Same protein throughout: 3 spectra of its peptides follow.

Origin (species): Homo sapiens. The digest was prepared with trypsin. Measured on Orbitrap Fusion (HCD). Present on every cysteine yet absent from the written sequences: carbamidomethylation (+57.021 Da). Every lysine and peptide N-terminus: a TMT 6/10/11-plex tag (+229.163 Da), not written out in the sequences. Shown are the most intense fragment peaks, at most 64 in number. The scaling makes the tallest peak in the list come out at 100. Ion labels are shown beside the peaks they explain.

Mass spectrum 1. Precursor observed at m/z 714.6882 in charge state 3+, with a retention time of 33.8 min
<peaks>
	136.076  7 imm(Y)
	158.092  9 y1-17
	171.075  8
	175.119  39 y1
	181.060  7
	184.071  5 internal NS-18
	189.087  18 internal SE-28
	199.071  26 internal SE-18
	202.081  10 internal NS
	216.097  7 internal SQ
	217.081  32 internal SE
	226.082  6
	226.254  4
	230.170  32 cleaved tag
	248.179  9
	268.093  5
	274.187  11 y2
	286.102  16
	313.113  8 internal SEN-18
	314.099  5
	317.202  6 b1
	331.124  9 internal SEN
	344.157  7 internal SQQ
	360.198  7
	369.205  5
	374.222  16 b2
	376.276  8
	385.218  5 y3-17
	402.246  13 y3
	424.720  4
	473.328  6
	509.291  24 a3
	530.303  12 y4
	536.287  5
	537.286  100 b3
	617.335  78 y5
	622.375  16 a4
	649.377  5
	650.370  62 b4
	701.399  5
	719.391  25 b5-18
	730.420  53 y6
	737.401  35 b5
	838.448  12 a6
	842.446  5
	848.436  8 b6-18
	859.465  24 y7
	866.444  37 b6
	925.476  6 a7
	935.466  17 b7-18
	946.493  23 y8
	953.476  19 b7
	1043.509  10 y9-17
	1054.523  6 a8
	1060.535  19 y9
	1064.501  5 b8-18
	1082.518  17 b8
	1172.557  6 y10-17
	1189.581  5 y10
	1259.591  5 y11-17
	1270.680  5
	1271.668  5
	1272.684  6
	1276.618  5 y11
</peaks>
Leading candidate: SGYISESENSEISQQVR
Chance of being right: 99%

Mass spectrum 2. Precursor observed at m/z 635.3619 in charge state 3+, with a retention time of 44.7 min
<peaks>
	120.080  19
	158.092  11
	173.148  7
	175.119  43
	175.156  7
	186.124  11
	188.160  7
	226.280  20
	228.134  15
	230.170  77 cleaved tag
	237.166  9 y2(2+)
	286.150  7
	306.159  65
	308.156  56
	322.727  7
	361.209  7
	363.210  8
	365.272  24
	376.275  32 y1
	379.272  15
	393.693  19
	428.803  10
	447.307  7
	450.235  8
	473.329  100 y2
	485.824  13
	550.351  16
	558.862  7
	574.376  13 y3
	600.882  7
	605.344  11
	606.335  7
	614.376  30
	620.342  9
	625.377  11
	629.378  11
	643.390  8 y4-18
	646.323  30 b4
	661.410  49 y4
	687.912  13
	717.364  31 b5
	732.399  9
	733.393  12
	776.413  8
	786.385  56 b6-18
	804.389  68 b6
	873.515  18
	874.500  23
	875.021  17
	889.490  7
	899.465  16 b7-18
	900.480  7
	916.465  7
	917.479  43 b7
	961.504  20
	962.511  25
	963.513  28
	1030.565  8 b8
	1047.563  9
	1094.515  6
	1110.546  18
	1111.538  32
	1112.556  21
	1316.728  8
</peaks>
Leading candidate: AESEASLLNVSTPK
Chance of being right: 99%

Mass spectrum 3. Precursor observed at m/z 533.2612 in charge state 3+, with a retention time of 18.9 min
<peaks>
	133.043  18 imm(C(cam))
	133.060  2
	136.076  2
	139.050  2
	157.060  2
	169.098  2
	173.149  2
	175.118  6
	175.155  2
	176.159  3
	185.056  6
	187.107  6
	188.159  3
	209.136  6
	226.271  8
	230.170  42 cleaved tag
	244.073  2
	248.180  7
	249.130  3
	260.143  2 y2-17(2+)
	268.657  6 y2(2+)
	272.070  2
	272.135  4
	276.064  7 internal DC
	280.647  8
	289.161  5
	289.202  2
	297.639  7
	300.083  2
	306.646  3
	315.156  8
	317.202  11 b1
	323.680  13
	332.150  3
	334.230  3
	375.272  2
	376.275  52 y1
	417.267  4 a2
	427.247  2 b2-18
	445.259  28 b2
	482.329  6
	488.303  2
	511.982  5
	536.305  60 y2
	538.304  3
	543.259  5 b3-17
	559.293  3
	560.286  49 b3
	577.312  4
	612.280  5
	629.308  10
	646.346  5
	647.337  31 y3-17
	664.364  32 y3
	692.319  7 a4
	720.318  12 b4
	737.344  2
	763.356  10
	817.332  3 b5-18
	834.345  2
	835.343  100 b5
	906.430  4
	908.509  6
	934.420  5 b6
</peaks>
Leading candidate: SQDCDVQCK
Chance of being right: 99%

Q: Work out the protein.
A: ATPase family AAA domain-containing protein 5 (ATAD5, Q96QE3).